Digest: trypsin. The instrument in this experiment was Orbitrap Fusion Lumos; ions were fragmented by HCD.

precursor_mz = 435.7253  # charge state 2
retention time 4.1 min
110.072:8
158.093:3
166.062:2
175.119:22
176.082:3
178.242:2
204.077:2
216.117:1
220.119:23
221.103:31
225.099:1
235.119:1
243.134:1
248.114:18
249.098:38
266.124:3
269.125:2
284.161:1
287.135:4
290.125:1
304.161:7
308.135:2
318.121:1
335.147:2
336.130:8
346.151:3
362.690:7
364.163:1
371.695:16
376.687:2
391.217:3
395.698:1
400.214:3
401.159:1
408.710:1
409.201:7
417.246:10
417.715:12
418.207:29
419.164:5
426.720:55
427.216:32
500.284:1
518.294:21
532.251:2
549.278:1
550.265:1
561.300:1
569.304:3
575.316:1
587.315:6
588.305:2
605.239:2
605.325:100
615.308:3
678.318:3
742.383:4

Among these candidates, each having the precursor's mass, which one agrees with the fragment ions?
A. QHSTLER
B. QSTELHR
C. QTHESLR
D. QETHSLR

A, sequence QHSTLER. In terms of matched b and y ions, the counts are 8 for A, 3 for B, 3 for C and 3 for D.

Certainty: very high
Ions assigned:
m/z 110.07: H immonium
m/z 158.09: y1-NH3
m/z 175.12: y1
m/z 225.10: internal HS
m/z 243.13: internal LE
m/z 248.11: b2-H2O
m/z 249.10: b2-NH3
m/z 266.12: b2
m/z 287.14: y2-NH3
m/z 304.16: y2
m/z 335.15: b3-H2O
m/z 336.13: b3-NH3
m/z 362.69: y6-H2O++
m/z 371.70: y6++
m/z 417.25: y3
m/z 426.72: prec-H2O++
m/z 427.22: prec-NH3++
m/z 500.28: y4-H2O
m/z 518.29: y4
m/z 549.28: b5-H2O
m/z 550.27: b5-NH3
m/z 587.32: y5-H2O
m/z 605.33: y5
m/z 678.32: b6-H2O
m/z 742.38: y6